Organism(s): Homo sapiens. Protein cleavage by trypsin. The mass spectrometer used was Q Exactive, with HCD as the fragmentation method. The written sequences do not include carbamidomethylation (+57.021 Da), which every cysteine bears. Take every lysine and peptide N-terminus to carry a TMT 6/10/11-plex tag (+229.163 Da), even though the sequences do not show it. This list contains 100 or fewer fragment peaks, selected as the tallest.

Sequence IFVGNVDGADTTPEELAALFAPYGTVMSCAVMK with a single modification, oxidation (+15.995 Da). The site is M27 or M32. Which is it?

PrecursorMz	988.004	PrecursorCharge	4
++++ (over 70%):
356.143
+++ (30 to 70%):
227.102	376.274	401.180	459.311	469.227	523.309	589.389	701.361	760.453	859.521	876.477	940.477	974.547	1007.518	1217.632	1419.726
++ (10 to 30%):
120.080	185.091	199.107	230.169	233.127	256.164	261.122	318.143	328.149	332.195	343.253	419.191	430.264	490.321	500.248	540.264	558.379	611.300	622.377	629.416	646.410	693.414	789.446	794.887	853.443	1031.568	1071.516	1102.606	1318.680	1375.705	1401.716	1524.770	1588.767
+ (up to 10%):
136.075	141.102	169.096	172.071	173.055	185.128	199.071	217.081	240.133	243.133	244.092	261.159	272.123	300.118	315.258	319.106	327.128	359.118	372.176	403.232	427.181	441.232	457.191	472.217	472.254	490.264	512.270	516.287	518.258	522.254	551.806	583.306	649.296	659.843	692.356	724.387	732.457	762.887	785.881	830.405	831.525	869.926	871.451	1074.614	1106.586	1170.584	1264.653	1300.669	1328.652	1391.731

The site is M32, and the peptide is written IFVGNVDGADTTPEELAALFAPYGTVMSCAVM[Oxidation]K. y2 at 523.309, y3 at 622.377 and y6 at 940.477 can be explained by M32 but not by M27.

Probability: 0.99
Peak assignments:
mz,ion
120.080,Imm-F
136.075,Imm-Y
141.102,internal-AP-28
169.096,internal-AP
172.071,internal-GN
173.055,internal-DG
185.128,internal-LA
199.071,internal-DT-18
199.107,internal-TP
217.081,internal-DT
227.102,internal-PE
230.169,cleaved tag
233.127,internal-PY-28
243.133,internal-EL
244.092,internal-DGA
256.164,internal-LAA
261.122,internal-PY
261.159,internal-LF
272.123,internal-VDG
315.258,a1
318.143,internal-PYG
319.106,internal-SCA
328.149,internal-TPE
332.195,internal-ALF
343.253,b1
356.143,internal-PEE
359.118,internal-DGAD
372.176,internal-EEL
376.274,y1
403.232,internal-AALF
419.191,internal-PYGT
457.191,internal-TPEE
459.311,y2-64
469.227,internal-PEEL
490.321,b2
518.258,internal-PYGTV
523.309,y2
540.264,internal-PEELA
558.379,y3-64
589.389,b3
611.300,internal-PEELAA
622.377,y3
629.416,y4-64
646.410,b4
649.296,internal-PYGTVM
693.414,y4
732.457,a5
760.453,b5
762.887,y12-64(2+)
785.881,y12-18(2+)
789.446,y5-64
794.887,y12(2+)
830.405,y13(2+)
831.525,a6
853.443,y5
859.521,b6
876.477,y6-64
940.477,y6
974.547,b7
1007.518,y7-64
1031.568,b8
1071.516,y7
1074.614,a9
1102.606,b9
1106.586,y8-64
1170.584,y8
1217.632,b10
1264.653,y10-64
1300.669,b11-18
1318.680,b11
1328.652,y10
1391.731,a12
1401.716,b12-18
1419.726,b12
1524.770,y12-64
1588.767,y12